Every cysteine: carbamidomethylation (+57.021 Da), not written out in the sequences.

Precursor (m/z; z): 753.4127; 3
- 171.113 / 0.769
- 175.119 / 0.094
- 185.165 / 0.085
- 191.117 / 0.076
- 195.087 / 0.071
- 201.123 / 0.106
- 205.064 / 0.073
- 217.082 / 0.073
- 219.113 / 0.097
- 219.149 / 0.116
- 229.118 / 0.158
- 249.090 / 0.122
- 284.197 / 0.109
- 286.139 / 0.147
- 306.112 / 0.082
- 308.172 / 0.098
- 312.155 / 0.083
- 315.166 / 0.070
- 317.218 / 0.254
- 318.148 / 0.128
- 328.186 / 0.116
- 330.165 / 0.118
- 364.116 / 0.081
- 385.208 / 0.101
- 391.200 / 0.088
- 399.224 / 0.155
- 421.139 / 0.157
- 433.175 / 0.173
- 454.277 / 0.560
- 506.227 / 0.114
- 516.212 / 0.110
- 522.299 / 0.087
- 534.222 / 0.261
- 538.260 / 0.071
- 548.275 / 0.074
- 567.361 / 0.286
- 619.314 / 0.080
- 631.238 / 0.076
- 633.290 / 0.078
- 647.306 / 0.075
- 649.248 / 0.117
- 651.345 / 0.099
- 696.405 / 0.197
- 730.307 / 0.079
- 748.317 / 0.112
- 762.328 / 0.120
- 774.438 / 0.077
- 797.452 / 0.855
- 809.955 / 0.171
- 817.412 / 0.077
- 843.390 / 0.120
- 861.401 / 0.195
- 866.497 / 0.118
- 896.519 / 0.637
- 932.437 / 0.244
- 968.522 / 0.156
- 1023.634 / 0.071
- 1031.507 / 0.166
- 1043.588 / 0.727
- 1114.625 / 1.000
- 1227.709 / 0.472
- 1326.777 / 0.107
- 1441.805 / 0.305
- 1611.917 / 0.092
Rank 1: AVLDTM[Oxidation]GIDVIAFVTEIHGIK
Estimated confidence: good
Modifications: oxidation on M6
Chemical formula: C102H168N24O31S
Monoisotopic mass: 2257.2028 Da
Explained intensity: 78%
Bond coverage: 15 of 20
Protein match: Chorismate synthase (aroC, A3DDD8)
Location: 162-182
Taxon: Acetivibrio thermocellus
Precursor neutral mass: 2257.216 Da
Residues whose order the peaks leave open: A1-V2, T5-M6, G7-I8, G19-K21
Matched peaks: 171.113 (b2), 191.117 (int(AF-CO)), 195.087 (int(HG)), 201.123 (int(VT)), 205.064 (int(M[Oxidation]G)), 217.082 (int(DT)), 219.113 (int(AF)), 229.118 (int(LD)), 249.090 (int(TM[Oxidation])), 284.197 (b3), 286.139 (int(GID)), 306.112 (int(TM[Oxidation]G)), 308.172 (int(IHG)), 312.155 (int(LDT-H2O)), 317.218 (y3), 318.148 (int(M[Oxidation]GI)), 328.186 (int(VLD)), 330.165 (int(LDT)), 364.116 (int(DTM[Oxidation])), 385.208 (int(GIDV)), 399.224 (b4), 421.139 (int(DTM[Oxidation]G)), 433.175 (int(M[Oxidation]GID)), 454.277 (y4), 522.299 (y9^2), 567.361 (y5), 619.314 (a6), 647.306 (b6), 696.405 (y6), 797.452 (y7), 817.412 (b8), 896.519 (y8), 932.437 (b9), 1031.507 (b10), 1043.588 (y9), 1114.625 (y10), 1227.709 (y11), 1326.777 (y12), 1441.805 (y13), 1611.917 (y15)

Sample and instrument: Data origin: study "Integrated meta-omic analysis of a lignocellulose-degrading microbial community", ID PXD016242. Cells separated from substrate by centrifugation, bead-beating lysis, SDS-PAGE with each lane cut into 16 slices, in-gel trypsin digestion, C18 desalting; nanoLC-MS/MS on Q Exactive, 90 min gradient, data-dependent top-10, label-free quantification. Experimental condition: organism: SEM1b microbial consortium (Ruminiclostridium thermocellum, Coprothermobacter proteolyticus, Methanothermobacter thermautotrophicus and others); material: cells from culture; medium: spruce cellulose medium; time: 13 h. Protease used: trypsin. The peptide ions were fragmented by HCD; the mass spectrometer was Q Exactive.